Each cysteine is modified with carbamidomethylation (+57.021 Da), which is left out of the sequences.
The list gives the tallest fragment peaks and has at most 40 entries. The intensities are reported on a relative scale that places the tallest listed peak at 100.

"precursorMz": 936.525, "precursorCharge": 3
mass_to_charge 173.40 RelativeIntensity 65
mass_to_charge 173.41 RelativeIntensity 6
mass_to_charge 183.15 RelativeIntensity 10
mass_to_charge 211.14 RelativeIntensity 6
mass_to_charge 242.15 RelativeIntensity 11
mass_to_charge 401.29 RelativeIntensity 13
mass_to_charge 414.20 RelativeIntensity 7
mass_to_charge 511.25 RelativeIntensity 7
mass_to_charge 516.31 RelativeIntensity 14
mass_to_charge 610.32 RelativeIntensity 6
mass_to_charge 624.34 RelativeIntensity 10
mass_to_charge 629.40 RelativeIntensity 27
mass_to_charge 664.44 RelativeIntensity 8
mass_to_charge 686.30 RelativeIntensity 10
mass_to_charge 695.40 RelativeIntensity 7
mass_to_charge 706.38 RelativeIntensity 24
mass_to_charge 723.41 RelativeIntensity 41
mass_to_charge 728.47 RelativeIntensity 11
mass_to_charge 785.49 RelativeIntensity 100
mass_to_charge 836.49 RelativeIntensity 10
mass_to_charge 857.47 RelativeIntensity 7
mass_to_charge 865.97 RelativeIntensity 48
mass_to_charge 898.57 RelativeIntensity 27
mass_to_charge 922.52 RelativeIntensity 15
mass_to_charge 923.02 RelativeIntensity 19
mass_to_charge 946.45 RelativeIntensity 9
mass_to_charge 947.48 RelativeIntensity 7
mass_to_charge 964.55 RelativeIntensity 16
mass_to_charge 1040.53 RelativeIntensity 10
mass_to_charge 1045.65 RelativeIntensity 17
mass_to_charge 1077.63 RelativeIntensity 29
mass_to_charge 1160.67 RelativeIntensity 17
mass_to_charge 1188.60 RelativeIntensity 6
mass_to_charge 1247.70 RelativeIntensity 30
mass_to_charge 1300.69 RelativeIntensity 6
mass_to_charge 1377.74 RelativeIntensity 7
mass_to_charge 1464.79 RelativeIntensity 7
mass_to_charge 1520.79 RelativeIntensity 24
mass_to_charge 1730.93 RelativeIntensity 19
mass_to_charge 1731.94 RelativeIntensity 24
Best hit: LDANPLVIQLPIGSESDFLGVIDLLR
Estimated probability: 99%
Elemental formula: C128H211N31O39; Monoisotopic mass: 2806.5480 Da; Bond coverage: 17 of 25; Organism: Ferrimicrobium acidiphilum; Observed mass: 2806.553 Da; Stretches of unproven order: L1-N4, P11-I12, G13-E15, L24-R26
Peak annotations:
mass_to_charge 173.40 RelativeIntensity 65 assignment ?
mass_to_charge 173.41 RelativeIntensity 6 assignment ?
mass_to_charge 183.15 RelativeIntensity 10 assignment internal-PL-CO
mass_to_charge 211.14 RelativeIntensity 6 assignment internal-PL
mass_to_charge 242.15 RelativeIntensity 11 assignment internal-IQ
mass_to_charge 401.29 RelativeIntensity 13 assignment y3
mass_to_charge 414.20 RelativeIntensity 7 assignment b4
mass_to_charge 511.25 RelativeIntensity 7 assignment b5
mass_to_charge 516.31 RelativeIntensity 14 assignment y4
mass_to_charge 610.32 RelativeIntensity 6 assignment ?
mass_to_charge 624.34 RelativeIntensity 10 assignment b6
mass_to_charge 629.40 RelativeIntensity 27 assignment y5
mass_to_charge 664.44 RelativeIntensity 8 assignment internal-PLVIQL
mass_to_charge 686.30 RelativeIntensity 10 assignment ?
mass_to_charge 695.40 RelativeIntensity 7 assignment ?
mass_to_charge 706.38 RelativeIntensity 24 assignment b7-NH3
mass_to_charge 723.41 RelativeIntensity 41 assignment b7
mass_to_charge 728.47 RelativeIntensity 11 assignment y6
mass_to_charge 785.49 RelativeIntensity 100 assignment y7
mass_to_charge 836.49 RelativeIntensity 10 assignment b8
mass_to_charge 857.47 RelativeIntensity 7 assignment y16-NH3++
mass_to_charge 865.97 RelativeIntensity 48 assignment y16++
mass_to_charge 898.57 RelativeIntensity 27 assignment y8
mass_to_charge 922.52 RelativeIntensity 15 assignment y17++
mass_to_charge 923.02 RelativeIntensity 19 assignment y17++ 13C
mass_to_charge 946.45 RelativeIntensity 9 assignment ?
mass_to_charge 947.48 RelativeIntensity 7 assignment ?
mass_to_charge 964.55 RelativeIntensity 16 assignment b9
mass_to_charge 1040.53 RelativeIntensity 10 assignment ?
mass_to_charge 1045.65 RelativeIntensity 17 assignment y9
mass_to_charge 1077.63 RelativeIntensity 29 assignment b10
mass_to_charge 1160.67 RelativeIntensity 17 assignment y10
mass_to_charge 1188.60 RelativeIntensity 6 assignment ?
mass_to_charge 1247.70 RelativeIntensity 30 assignment y11
mass_to_charge 1300.69 RelativeIntensity 6 assignment ?
mass_to_charge 1377.74 RelativeIntensity 7 assignment ?
mass_to_charge 1464.79 RelativeIntensity 7 assignment ?
mass_to_charge 1520.79 RelativeIntensity 24 assignment y14
mass_to_charge 1730.93 RelativeIntensity 19 assignment y16
mass_to_charge 1731.94 RelativeIntensity 24 assignment y16 13C

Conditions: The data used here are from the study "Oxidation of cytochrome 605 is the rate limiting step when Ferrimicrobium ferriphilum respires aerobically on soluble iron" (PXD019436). The sample derives from Ferrimicrobium acidiphilum DSM 19497. Sample conditions: run type: fraction series; strain: DSM 19497; material: cells; fraction: basic reverse phase fraction 05. Proteolysis: trypsin. Measured on Orbitrap Fusion (HCD).